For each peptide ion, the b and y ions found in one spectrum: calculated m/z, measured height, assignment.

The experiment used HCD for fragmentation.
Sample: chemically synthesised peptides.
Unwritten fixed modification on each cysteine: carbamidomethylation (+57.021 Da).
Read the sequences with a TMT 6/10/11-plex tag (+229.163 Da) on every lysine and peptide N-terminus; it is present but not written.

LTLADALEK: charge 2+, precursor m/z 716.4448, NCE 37
[343.254, 76] <b1> / [376.276, 74] <y1> / [444.302, 62] <b2> / [505.318, 40] <y2> / [557.386, 43] <b3>
[618.402, 28] <y3> / [628.423, 30] <b4> / [689.440, 89] <y4> / [743.450, 100] <b5> / [804.466, 36] <y5>
[814.487, 45] <b6> / [875.504, 43] <y6> / [927.571, 27] <b7> / [988.588, 23] <y7> / [1056.614, 24] <b8>
[1089.635, 49] <y8>

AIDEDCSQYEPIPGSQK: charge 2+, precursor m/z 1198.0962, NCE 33
[301.207, 12] <b1> / [376.276, 13] <y1> / [414.291, 7] <b2> / [504.334, 6] <y2> / [529.318, 23] <b3>
[591.366, 6] <y3> / [648.388, 3] <y4> / [658.361, 6] <b4> / [745.441, 100] <y5> / [773.388, 20] <b5>
[858.525, 2] <y6> / [933.419, 5] <b6> / [955.577, 26] <y7> / [1020.451, 5] <b7> / [1084.620, 4] <y8>
[1148.509, 12] <b8> / [1247.683, 3] <y9> / [1311.572, 9] <b9> / [1440.615, 16] <b10> / [1537.668, 4] <b11>
[1650.752, 6] <b12>

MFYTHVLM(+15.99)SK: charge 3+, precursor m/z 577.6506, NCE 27
[305.675, 3] <y3^2> / [362.217, 8] <y4^2> / [376.276, 8] <y1> / [411.751, 5] <y5^2> / [455.228, 100] <b5^2>
[463.308, 24] <y2> / [480.281, 5] <y6^2> / [504.762, 70] <b6^2> / [561.304, 30] <b7^2> / [610.343, 30] <y3>
[634.822, 14] <b8^2> / [723.427, 32] <y4> / [772.390, 16] <b4> / [822.496, 5] <y5> / [909.449, 8] <b5>

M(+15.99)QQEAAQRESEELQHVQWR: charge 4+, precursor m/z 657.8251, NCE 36
[175.119, 22] <y1> / [361.198, 17] <y2> / [363.196, 52] <y5^2> / [377.206, 5] <b1> / [427.225, 3] <y6^2>
[483.767, 8] <y7^2> / [489.257, 69] <y3> / [505.264, 7] <b2> / [548.288, 4] <y8^2> / [588.325, 93] <y4>
[594.803, 2] <b8^2> / [599.299, 2] <y14^3> / [612.810, 1] <y9^2> / [622.978, 9] <y15^3> / [633.323, 10] <b3>
[656.326, 3] <y10^2> / [659.325, 3] <b9^2> / [665.993, 2] <y16^3> / [680.992, 5] <b15^3> / [702.841, 5] <b10^2>
[708.679, 1] <y17^3> / [714.015, 2] <b16^3> / [720.847, 3] <y11^2> / [725.384, 100] <y5> / [751.365, 2] <y18^3>
[756.701, 2] <b17^3> / [762.365, 8] <b4> / [767.362, 21] <b11^2> / [831.883, 76] <b12^2> / [833.402, 10] <b5>
[853.443, 28] <y6> / [862.927, 3] <y13^2> / [888.425, 32] <b13^2> / [898.445, 8] <y14^2> / [904.440, 3] <b6>
[933.964, 10] <y15^2> / [952.455, 42] <b14^2> / [966.527, 6] <y7> / [998.485, 6] <y16^2> / [1032.498, 2] <b7>
[1062.515, 5] <y17^2> / [1095.569, 3] <y8> / [1126.544, 3] <y18^2> / [1311.644, 1] <y10> / [1440.687, 1] <y11>